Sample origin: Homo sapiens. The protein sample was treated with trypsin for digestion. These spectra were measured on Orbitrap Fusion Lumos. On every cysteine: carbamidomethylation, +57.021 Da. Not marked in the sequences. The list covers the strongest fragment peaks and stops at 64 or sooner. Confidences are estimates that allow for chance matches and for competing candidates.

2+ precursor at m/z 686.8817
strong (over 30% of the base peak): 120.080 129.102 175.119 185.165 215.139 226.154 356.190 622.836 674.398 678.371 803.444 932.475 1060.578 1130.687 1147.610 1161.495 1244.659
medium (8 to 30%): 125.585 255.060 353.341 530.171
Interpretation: KPSKEEPLFAAR - firm, 99%
Modified residues: none
Monoisotopic mass: 1371.7510 Da
Mass error: -1.6 ppm
Explained intensity: 59%
From protein: Inositol 1,4,5-trisphosphate-gated calcium channel ITPR1 (ITPR1, Q14643)
Protein positions: 2563-2574
Taxon: Homo sapiens
Observed mass: 1371.749 Da
Stretches of unproven order: P7-A11
Fragment matches:
* 120.080 = imm. F
* 175.119 = y1
* 226.154 = b2
* 622.836 = y11^2+
* 674.398 = y6
* 678.371 = prec-NH3^2+
* 803.444 = y7
* 932.475 = y8
* 1060.578 = y9
* 1147.610 = y10
* 1244.659 = y11